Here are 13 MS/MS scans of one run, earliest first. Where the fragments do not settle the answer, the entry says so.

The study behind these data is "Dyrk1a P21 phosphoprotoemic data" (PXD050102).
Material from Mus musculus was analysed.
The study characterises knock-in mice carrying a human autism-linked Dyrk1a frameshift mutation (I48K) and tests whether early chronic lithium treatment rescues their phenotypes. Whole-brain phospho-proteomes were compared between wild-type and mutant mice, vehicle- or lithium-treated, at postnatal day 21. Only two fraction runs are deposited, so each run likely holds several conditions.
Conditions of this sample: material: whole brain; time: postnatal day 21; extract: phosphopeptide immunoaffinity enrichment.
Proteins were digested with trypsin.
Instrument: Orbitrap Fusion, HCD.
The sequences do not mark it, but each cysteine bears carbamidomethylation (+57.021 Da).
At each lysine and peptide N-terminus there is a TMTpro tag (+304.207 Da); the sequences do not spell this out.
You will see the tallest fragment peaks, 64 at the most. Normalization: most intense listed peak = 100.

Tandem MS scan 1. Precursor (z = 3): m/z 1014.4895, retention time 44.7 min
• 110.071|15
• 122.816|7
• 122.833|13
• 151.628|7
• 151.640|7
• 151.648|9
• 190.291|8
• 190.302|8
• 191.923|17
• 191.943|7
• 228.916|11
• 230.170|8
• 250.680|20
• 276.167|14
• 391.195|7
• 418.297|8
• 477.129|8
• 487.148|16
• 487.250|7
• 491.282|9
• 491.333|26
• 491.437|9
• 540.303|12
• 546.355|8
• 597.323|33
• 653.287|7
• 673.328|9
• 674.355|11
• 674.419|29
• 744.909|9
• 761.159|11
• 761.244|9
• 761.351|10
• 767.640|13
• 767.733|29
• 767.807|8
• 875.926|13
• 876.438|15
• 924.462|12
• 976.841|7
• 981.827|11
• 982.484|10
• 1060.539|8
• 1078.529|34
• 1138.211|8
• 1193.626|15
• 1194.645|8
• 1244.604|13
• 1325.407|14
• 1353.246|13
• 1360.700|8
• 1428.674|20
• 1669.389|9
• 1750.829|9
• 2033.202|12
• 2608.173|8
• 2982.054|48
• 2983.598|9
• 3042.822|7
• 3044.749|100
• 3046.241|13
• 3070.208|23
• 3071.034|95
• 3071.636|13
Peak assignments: y3 391.195, y7 673.328, y10 924.462, y12 1078.529, b1 418.297, b2 546.355, b3 674.419, b8 2+ 540.303, b9 1193.626, b9 2+ 597.323, b11 2+ 674.355, b17 2+ 982.484, y14-H3PO4 1244.604, y16-H3PO4 1428.674, y20-H3PO4 1750.829, y20-H3PO4 2+ 875.926, precursor-H3PO4 3+ 981.827, immonium H 110.071
Sequence: IQQPGGHGNPGPAPSPS(ph)PGPGPGPGASER
ID confidence: probable
Next best: IQQPGGHGNPGPAPS(ph)PSPGPGPGPGASER (unlikely)
The peaks do not settle the modification site.
PTMs: phosphorylation on S17 | Chemical formula: C121[13C]7H199N38[15N]2O44P | Precursor mass error: -0.3 ppm | From protein: Asc-type amino acid transporter 1 (Slc7a10, P63115)

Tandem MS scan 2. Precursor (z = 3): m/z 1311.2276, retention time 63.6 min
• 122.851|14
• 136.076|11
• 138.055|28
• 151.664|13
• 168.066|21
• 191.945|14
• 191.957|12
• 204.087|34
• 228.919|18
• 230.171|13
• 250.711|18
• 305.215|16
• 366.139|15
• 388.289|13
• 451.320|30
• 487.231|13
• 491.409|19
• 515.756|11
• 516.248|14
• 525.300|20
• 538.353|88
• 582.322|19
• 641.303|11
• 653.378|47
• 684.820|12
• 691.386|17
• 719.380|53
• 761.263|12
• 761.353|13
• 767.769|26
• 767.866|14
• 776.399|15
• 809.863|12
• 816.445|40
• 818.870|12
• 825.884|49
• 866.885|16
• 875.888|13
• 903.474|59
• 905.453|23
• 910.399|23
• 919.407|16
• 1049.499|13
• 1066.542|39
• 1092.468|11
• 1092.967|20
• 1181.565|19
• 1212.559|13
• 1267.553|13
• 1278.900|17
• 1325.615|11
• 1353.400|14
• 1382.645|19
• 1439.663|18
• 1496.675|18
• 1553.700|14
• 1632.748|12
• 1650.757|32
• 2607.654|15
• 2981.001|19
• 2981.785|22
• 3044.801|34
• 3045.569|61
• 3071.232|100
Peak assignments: y1 451.320, y2 538.353, y3 653.378, y4 816.445, y5 903.474, y6 1066.542, y7 1181.565, y9 1325.615, y10 1382.645, y11 1439.663, y12 1496.675, y13 1553.700, y14 1650.757, y14 2+ 825.884, b2 525.300, b3 582.322, b4 719.380, b5 776.399, b6 905.453, y6-NH3 1049.499, y14-H2O 1632.748, b8-H3PO4 2+ 516.248, b10-H3PO4 2+ 641.303, b11-H3PO4 2+ 684.820, b13-H3PO4 2+ 809.863, b14-H3PO4 2+ 866.885, b15-H3PO4 2+ 910.399, b18-H3PO4 2+ 1092.468, a4 691.386, immonium Y 136.076, cleaved tag 305.215, b18-H3PO4 2+ isotope 1092.967
Sequence: GYGHGQ(deam)GS(ph)YSSYSNSYNSPGGGGGSDYSYDSK
ID confidence: probable
Next best: nothing close
PTMs: deamidation on Q6 and phosphorylation on S8 | Chemical formula: C153[13C]14H234N39[15N]4O65P | Precursor mass error: +4.9 ppm | From protein: Interleukin enhancer-binding factor 3 (Ilf3, Q9Z1X4)

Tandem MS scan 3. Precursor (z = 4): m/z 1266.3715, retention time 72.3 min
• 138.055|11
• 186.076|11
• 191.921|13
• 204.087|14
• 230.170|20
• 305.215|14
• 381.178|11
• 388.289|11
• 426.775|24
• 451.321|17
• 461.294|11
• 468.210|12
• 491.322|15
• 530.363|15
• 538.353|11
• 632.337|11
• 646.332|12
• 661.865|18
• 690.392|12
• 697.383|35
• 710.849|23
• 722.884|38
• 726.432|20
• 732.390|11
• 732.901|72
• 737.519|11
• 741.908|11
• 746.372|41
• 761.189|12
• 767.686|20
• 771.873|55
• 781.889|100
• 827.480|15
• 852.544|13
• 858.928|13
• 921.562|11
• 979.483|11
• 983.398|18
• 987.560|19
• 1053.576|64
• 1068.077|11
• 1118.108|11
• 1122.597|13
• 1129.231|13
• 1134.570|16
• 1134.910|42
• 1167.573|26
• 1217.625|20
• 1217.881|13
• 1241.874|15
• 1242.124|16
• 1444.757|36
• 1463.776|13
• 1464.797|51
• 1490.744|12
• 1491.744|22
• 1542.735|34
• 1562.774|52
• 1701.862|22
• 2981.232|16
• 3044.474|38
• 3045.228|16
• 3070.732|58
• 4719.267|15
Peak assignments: y1 451.321, y2 538.353, y4 726.432, y5 827.480, y7 1053.576, y11 1542.735, y11 2+ 771.873, b1 737.519, b2 852.544, b2 2+ 426.775, b6 2+ 646.332, b7 2+ 710.849, b8 1491.744, b8 2+ 746.372, b9 1562.774, b9 2+ 781.889, b11 2+ 858.928, y8-H3PO4 1122.597, y11-H3PO4 1444.757, y11-H3PO4 2+ 722.884, y13-H3PO4 2+ 987.560, y15-H3PO4 2+ 1118.108, b3-H3PO4 921.562, b7-H3PO4 2+ 661.865, b8-H3PO4 2+ 697.383, b9-H3PO4 1464.797, b9-H3PO4 2+ 732.901, internal PGPE 381.178, internal PGPES 468.210, internal PK 530.363, internal CPK 690.392, cleaved tag 305.215
Sequence: KDS(ph)SGQEAAPGPESPSSEDIATCPKPPQS(ph)PETSTSK with an M+1 precursor
ID confidence: likely
Next best: KDSS(ph)GQEAAPGPESPSSEDIATCPKPPQS(ph)PETSTSK with an M+1 precursor (unlikely)
The peaks do not settle the modification site.
From protein: Regulator of G-protein signaling 3 (Rgs3, Q9DC04)

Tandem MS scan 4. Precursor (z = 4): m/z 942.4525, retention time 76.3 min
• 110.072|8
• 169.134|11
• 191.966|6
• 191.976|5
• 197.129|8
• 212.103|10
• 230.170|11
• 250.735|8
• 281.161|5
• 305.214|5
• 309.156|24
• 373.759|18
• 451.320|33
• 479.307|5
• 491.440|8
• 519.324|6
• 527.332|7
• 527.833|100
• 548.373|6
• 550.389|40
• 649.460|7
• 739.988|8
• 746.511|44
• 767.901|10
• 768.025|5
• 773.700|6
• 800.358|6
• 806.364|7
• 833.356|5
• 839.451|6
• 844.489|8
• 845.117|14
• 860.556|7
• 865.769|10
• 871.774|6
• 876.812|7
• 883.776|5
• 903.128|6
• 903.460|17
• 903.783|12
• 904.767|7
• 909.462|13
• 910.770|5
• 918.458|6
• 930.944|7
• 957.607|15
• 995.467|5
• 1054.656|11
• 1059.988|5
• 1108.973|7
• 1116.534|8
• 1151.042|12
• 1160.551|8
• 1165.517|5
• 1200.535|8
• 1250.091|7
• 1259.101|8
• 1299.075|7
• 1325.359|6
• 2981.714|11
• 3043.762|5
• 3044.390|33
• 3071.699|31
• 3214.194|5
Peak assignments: y1 451.320, y2 550.389, y3 649.460, y4 746.511, y4 2+ 373.759, y5 860.556, y6 957.607, y6 2+ 479.307, y7 1054.656, y7 2+ 527.833, y7-NH3 2+ 519.324, b13-NH3 2+ 1108.973, b14-NH3 2+ 1165.517, internal PV-CO 169.134, internal PV 197.129, internal PN 212.103, internal PPN 309.156, immonium H 110.072, cleaved tag 305.214
Sequence: QKSNSQCDS(ph)HDEEIS(ph)PTPPNPVVK with an M+1 precursor
ID confidence: unlikely
Next best: QKSNS(ph)QCDSHDEEIS(ph)PTPPNPVVK with an M+1 precursor (unlikely); QKSNSQCDSHDEEIS(ph)PT(ph)PPNPVVK with an M+1 precursor (unlikely); QKS(ph)NSQCDSHDEEIS(ph)PTPPNPVVK with an M+1 precursor (unlikely)
The peaks do not settle the modification site.

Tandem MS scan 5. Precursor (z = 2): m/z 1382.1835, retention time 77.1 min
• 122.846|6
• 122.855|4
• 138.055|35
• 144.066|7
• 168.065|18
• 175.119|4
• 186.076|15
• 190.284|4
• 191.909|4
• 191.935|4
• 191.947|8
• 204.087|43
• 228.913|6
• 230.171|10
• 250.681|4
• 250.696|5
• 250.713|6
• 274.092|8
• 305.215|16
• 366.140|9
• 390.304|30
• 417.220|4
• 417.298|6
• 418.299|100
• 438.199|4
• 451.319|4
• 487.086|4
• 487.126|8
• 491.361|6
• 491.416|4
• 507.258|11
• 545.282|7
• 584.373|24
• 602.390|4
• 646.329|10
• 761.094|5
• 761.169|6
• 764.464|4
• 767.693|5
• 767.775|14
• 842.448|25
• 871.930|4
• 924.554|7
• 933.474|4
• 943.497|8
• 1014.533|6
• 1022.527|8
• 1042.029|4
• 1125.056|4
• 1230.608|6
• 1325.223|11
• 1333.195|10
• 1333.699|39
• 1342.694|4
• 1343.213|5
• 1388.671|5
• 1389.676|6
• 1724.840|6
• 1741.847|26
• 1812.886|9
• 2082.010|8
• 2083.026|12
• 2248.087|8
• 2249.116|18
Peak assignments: y1 175.119, y4 417.220, y5 545.282, y6 646.329, y8 842.448, y9 943.497, y10 1014.533, y12 1230.608, y14 1388.671, y17 1741.847, y18 1812.886, b1 418.299, b3 602.390, b7 1022.527, y23-H3PO4 2248.087, b3-H2O 584.373, b6-H2O 933.474, b7-H3PO4 924.554, a1 390.304, precursor-H3PO4 2+ 1333.195, cleaved tag 305.215, y14 isotope 1389.676
Sequence: LPSPT(ph)AAPQQSASQ(deam)ATPVTQGQGR
ID confidence: probable
Next best: nothing close
PTMs: phosphorylation on T5 and deamidation on Q14 | Chemical formula: C107[13C]7H189N32[15N]2O43P | Precursor mass error: -1.3 ppm | From protein: Synapsin-1 (Syn1, O88935)

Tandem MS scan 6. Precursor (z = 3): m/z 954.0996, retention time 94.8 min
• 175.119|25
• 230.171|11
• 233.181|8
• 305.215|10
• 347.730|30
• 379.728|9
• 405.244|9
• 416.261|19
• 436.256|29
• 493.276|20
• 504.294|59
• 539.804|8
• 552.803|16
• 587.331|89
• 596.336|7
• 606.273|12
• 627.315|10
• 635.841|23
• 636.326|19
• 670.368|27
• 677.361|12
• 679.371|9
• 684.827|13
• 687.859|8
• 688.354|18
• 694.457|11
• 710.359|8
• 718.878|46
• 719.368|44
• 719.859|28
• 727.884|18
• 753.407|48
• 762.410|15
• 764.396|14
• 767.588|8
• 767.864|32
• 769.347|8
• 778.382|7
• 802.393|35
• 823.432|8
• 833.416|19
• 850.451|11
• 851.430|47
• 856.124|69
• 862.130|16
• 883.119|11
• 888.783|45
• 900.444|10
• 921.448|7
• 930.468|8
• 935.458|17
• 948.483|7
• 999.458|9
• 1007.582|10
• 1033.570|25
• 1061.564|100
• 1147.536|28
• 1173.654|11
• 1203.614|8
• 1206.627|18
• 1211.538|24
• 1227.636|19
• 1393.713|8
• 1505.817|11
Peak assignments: y1 175.119, y3 694.457, y3 2+ 347.730, y4 2+ 405.244, y6 1007.582, y6 2+ 504.294, y8 2+ 636.326, b1 436.256, b2 493.276, b4 677.361, b5 764.396, b6 851.430, b7 948.483, b8 1061.564, y8-H3PO4 1173.654, y8-H3PO4 2+ 587.331, y8-H2O 2+ 627.315, b6-H2O 833.416, b7-H2O 930.468, b10-H3PO4 1227.636, a6 823.432, a8 1033.570, precursor-H3PO4 3+ 921.448, cleaved tag 305.215
Sequence: MGPSSSPIPS(ph)PS(ph)PS(ph)PTDSKR
ID confidence: confident
Next best: nothing close
PTMs: phosphorylation on S10, phosphorylation on S12 and phosphorylation on S14 | Chemical formula: C100[13C]14H191N26[15N]4O46P3S | Precursor mass error: -1.5 ppm | From protein: Protein kinase C gamma type (Prkcg, P63318)

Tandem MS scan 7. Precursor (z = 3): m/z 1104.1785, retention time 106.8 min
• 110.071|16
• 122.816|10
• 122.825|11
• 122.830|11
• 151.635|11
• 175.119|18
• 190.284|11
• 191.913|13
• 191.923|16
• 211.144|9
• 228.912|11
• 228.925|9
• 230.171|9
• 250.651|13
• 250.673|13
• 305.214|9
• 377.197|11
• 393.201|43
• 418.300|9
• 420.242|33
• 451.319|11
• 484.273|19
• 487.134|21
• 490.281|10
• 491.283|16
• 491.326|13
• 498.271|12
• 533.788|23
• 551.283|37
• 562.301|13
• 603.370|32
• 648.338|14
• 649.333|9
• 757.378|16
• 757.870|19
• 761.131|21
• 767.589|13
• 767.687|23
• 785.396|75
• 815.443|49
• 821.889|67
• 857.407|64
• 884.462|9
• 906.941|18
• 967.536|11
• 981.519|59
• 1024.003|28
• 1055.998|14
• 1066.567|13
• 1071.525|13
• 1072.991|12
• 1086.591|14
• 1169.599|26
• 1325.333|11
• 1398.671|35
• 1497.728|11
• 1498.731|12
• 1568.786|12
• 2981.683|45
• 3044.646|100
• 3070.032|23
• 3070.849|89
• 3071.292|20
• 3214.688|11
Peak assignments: y1 175.119, y3 377.197, y4 490.281, y5 603.370, y7 815.443, b1 420.242, b2 551.283, b3 648.338, b4 785.396, b4 2+ 393.201, b6 2+ 498.271, b7 1066.567, b7 2+ 533.788, b8 2+ 562.301, b10 2+ 649.333, b12 2+ 757.378, b13 2+ 821.889, b14 2+ 857.407, b15 2+ 906.941, y8-H3PO4 884.462, y9-H3PO4 981.519, y11-H3PO4 1169.599, y14-H3PO4 1398.671, y15-H3PO4 1497.728, y16-H3PO4 1568.786, y22-H3PO4 2+ 1072.991, b19-H2O 2+ 1055.998, internal PL 211.144, immonium H 110.071, cleaved tag 305.214, y15-H3PO4 isotope 1498.731
Sequence: DMPHPLAGSSSEEAVGGDSTPS(ph)PDLLMAR with an M+2 precursor
ID confidence: confident
Next best: nothing close
PTMs: phosphorylation on S22 | Chemical formula: C129[13C]7H220N35[15N]2O52PS2 | From protein: Sorting nexin-30 (Snx30, Q8CE50)

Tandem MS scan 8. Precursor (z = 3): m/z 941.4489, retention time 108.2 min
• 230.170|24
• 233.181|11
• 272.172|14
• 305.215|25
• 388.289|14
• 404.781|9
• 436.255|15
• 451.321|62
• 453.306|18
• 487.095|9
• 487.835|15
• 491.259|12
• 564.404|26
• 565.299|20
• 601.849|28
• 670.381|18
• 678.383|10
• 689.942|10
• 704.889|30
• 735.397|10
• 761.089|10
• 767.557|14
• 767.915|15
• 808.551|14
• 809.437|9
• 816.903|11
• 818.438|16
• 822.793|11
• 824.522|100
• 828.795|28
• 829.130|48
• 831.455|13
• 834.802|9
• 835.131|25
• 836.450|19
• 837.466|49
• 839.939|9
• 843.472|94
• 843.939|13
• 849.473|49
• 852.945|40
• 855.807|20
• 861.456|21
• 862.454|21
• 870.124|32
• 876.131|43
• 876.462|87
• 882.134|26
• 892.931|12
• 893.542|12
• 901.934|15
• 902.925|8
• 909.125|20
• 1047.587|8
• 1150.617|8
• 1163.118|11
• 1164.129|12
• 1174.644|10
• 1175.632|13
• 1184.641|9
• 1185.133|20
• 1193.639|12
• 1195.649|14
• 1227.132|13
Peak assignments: y1 451.321, y2 564.404, y4 824.522, b1 436.255, b2 565.299, b3 678.383, b5 836.450, b8 2+ 601.849, b9 2+ 670.381, y5-H3PO4 893.542, b5-H2O 818.438, b10-H3PO4 2+ 704.889, b12-H3PO4 2+ 816.903, cleaved tag 305.215
Sequence: MELGTPLRHS(ph)GS(ph)TS(ph)PYLK
ID confidence: likely
Next best: MELGTPLRHS(ph)GST(ph)S(ph)PYLK (unlikely)
The peaks do not settle the modification site.
From protein: Serine/arginine repetitive matrix protein 2 (Srrm2, Q8BTI8)

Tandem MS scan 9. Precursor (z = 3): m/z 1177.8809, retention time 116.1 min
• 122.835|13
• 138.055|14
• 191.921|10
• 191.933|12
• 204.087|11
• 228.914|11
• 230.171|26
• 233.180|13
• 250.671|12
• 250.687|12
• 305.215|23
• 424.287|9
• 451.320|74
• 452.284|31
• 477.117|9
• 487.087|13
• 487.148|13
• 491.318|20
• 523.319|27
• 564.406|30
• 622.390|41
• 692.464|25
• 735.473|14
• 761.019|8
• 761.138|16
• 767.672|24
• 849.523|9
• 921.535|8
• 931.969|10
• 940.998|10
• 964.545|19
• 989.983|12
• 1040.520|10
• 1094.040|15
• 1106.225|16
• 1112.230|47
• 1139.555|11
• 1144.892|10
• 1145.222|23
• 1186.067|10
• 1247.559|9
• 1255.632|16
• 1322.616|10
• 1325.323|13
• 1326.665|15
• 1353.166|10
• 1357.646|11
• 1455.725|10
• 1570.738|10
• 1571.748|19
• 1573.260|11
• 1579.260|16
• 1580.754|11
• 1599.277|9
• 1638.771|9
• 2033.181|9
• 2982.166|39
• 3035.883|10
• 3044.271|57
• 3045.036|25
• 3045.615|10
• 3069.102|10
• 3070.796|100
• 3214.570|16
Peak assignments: y1 451.320, y2 564.406, y3 692.464, y5 921.535, y8 1255.632, y9 1326.665, y11 1570.738, b1 452.284, b2 523.319, b3 622.390, b4 735.473, b5 849.523, b6 964.545, y14-H3PO4 2+ 1094.040, b11-H3PO4 2+ 931.969, a1 424.287, precursor-H3PO4 3+ 1144.892, cleaved tag 305.215, precursor-H3PO4 3+ isotope 1145.222, y11 isotope 1571.748
Sequence: FAVLNDS(ph)DKS(ph)DDEASSCNDQLK with an M+1 precursor
ID confidence: confident
Next best: nothing close
PTMs: phosphorylation on S7 and phosphorylation on S10 | Chemical formula: C123[13C]21H233N31[15N]6O58P2S | From protein: Interferon-induced helicase C domain-containing protein 1 (Ifih1, Q8R5F7)

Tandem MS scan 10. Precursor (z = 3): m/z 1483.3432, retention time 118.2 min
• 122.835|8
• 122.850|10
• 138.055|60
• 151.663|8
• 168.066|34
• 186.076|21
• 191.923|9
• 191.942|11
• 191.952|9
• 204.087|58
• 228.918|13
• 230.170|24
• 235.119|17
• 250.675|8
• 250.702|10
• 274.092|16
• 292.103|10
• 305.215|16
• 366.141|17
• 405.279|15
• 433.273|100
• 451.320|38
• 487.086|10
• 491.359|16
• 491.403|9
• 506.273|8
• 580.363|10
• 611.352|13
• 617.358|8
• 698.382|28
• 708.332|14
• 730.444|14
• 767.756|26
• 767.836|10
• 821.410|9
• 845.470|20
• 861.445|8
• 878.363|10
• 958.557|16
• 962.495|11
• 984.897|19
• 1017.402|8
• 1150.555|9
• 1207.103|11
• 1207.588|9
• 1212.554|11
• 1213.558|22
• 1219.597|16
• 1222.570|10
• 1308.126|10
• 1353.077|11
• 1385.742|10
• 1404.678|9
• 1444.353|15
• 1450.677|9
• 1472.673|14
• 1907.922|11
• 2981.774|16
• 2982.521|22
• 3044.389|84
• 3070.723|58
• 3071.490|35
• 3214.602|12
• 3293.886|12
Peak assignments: y1 451.320, y2 611.352, y3 698.382, y4 861.445, y5 962.495, y7 1219.597, b1 433.273, b3 617.358, b4 730.444, b5 845.470, b6 958.557, b10 1404.678, y24-H3PO4 2+ 1472.673, a1 405.279, internal PHSAI 506.273, cleaved tag 305.215
Sequence: QPSIDLTDDDQTSSVPHSAISDIMS(ph)SDQETYSCK with an M+2 precursor
ID confidence: unlikely
Next best: QPSIDLTDDDQTSSVPHSAISDIMSS(ph)DQETYSCK with an M+2 precursor (unlikely); QPSIDLTDDDQTSSVPHS(ph)AISDIMSSDQETYSCK with an M+2 precursor (unlikely); QPSIDLTDDDQTS(ph)SVPHSAISDIMSSDQETYSCK with an M+2 precursor (unlikely)
The peaks do not settle the modification site.

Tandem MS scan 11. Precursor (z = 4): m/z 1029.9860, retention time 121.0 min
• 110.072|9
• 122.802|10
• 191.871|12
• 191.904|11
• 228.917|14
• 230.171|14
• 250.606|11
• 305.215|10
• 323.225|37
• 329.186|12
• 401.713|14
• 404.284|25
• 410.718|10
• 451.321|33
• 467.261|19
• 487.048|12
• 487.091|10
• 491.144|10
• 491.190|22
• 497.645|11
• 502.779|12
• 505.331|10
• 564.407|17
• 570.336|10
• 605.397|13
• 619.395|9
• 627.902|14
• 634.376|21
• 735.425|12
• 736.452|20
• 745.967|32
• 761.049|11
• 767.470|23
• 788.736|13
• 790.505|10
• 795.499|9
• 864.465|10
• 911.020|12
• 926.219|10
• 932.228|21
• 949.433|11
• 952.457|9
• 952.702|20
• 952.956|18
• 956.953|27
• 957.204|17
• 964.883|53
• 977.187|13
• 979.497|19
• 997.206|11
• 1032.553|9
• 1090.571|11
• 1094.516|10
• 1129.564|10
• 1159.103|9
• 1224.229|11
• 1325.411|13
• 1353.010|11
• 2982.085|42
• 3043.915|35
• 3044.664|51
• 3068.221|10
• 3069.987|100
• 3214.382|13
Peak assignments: y1 451.321, y3 605.397, y14 2+ 1129.564, b2 570.336, b3 2+ 329.186, b4 2+ 410.718, b5 2+ 467.261, b6 2+ 502.779, b4-H2O 2+ 401.713, immonium H 110.072, cleaved tag 305.215
Sequence: HQSYLALDETETS(ph)PTKS(ph)PDSLEFS(ph)PGK
ID confidence: unlikely
Next best: HQSYLALDETETS(ph)PTKSPDS(ph)LEFS(ph)PGK (unlikely); HQSYLALDETETS(ph)PTKS(ph)PDS(ph)LEFSPGK (unlikely)
The peaks do not settle the modification site.

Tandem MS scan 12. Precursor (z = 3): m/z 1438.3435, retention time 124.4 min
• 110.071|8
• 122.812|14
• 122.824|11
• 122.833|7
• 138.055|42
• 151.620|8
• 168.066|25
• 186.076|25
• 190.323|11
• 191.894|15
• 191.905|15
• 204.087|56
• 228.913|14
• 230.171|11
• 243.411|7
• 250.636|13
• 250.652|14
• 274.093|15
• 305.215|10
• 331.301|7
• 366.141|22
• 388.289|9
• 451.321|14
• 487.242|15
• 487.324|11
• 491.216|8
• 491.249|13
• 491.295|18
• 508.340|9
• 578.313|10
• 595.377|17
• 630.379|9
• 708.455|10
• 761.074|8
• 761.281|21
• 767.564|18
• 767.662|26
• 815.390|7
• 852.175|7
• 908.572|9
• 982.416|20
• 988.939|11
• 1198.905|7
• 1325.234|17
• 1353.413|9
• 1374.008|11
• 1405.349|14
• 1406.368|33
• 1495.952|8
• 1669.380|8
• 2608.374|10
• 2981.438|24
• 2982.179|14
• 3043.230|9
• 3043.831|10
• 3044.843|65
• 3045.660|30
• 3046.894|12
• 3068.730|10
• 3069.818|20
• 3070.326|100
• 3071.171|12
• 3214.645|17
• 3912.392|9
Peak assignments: y1 451.321, y2 508.340, y3 595.377, y4 708.455, y6 908.572, b3 578.313, b6 982.416, precursor-H3PO4 3+ 1405.349, cleaved tag 305.215
Sequence: SADECDGGSTPRPPEDSLSGDSDVDTAS(ph)TISLLSGK with an M+1 precursor
ID confidence: unlikely
Next best: SADECDGGSTPRPPEDSLSGDS(ph)DVDTASTISLLSGK with an M+1 precursor (unlikely); SADECDGGSTPRPPEDSLSGDSDVDT(ph)ASTISLLSGK with an M+1 precursor (unlikely); SADECDGGSTPRPPEDSLSGDSDVDTAST(ph)ISLLSGK with an M+1 precursor (unlikely)
The peaks do not settle the modification site.

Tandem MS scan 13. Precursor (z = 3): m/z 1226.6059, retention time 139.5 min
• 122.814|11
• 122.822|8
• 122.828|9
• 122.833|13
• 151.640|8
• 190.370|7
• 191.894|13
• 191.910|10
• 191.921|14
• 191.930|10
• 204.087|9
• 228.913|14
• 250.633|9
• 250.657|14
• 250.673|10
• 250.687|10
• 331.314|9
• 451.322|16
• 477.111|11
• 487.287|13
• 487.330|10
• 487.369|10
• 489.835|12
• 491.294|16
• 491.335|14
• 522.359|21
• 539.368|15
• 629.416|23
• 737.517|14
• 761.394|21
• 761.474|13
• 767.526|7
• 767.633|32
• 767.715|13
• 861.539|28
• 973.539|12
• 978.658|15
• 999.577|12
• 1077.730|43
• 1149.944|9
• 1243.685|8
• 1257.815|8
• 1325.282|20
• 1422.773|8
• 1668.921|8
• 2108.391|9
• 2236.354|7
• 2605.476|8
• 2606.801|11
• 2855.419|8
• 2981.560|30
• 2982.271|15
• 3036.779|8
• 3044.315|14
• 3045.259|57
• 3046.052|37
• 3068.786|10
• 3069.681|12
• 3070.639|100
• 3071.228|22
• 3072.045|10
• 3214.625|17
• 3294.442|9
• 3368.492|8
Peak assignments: y1 451.322, y2 522.359, y5 861.539, b1 737.517, b3 978.658, b3 2+ 489.835, b4 1077.730, b4 2+ 539.368, y9-H3PO4 1243.685, b6-H3PO4 1257.815, b6-H3PO4 2+ 629.416
Sequence: KLQVPT(ph)PEEMSNLT(ph)PESS(ph)PELAK
ID confidence: possible
Next best: KLQVPT(ph)PEEMS(ph)NLTPESS(ph)PELAK (unlikely); KLQVPT(ph)PEEMSNLT(ph)PES(ph)SPELAK (unlikely); KLQVPT(ph)PEEMS(ph)NLTPES(ph)SPELAK (unlikely)
The peaks do not settle the modification site.
From protein: Serine/threonine-protein kinase BRSK2 (Brsk2, Q69Z98)